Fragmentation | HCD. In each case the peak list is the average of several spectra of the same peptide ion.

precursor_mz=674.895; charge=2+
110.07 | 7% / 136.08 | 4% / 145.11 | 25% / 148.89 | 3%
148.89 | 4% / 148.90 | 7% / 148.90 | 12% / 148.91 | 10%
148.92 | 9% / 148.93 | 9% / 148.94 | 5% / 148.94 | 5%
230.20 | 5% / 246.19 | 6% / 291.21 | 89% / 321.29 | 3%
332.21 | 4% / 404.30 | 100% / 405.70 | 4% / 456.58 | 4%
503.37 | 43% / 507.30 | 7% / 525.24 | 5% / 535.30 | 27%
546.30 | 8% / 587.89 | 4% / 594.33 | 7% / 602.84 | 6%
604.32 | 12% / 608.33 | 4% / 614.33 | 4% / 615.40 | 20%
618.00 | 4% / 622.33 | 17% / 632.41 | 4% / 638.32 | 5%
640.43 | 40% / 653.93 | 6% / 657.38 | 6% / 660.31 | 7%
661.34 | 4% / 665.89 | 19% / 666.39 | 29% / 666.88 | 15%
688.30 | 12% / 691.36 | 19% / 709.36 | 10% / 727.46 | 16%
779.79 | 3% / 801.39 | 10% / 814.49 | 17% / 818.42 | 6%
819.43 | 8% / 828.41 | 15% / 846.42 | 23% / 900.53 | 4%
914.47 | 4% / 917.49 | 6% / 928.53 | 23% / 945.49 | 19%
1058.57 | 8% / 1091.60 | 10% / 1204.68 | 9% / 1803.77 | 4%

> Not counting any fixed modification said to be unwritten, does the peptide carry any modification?
The answer is yes: an iTRAQ 4-plex tag on the N-terminus and an iTRAQ 4-plex tag on K9.

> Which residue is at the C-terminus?
The residue is lysine (K).

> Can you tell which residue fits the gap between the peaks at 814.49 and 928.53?
Subtraction gives 114.04, which matches the residue mass of asparagine (N) (114.04).

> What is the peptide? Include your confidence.
[iTRAQ4plex]-LYNSSHVIK[iTRAQ4plex] (firm, 99%)

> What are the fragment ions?
110.07 [immonium H], 136.08 [immonium Y], 145.11 [intact tag], 230.20 [a1+], 291.21 [y1+], 404.30 [y2+], 503.37 [y3+], 507.30 [a3+], 535.30 [b3+], 546.30 [y8++], 594.33 [a4+], 604.32 [b4-H2O+], 622.33 [b4+], 640.43 [y4+], 665.89 [precursor-H2O++], 666.39 [precursor-NH3++], 666.88 [precursor-NH3++ iso1], 691.36 [b5-H2O+], 709.36 [b5+], 727.46 [y5+], 814.49 [y6+], 818.42 [a6+], 828.41 [b6-H2O+], 846.42 [b6+], 917.49 [a7+], 928.53 [y7+], 945.49 [b7+], 1058.57 [b8+], 1091.60 [y8+]

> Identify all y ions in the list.
y1, y2, y3, y4, y5, y6, y7 and y8.

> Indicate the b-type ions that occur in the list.
b3, b4, b5, b6, b7 and b8.

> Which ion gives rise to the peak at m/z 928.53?
The peak at m/z 928.53 is y7+: the last 7 residues (NSSHVIK), charge 1+.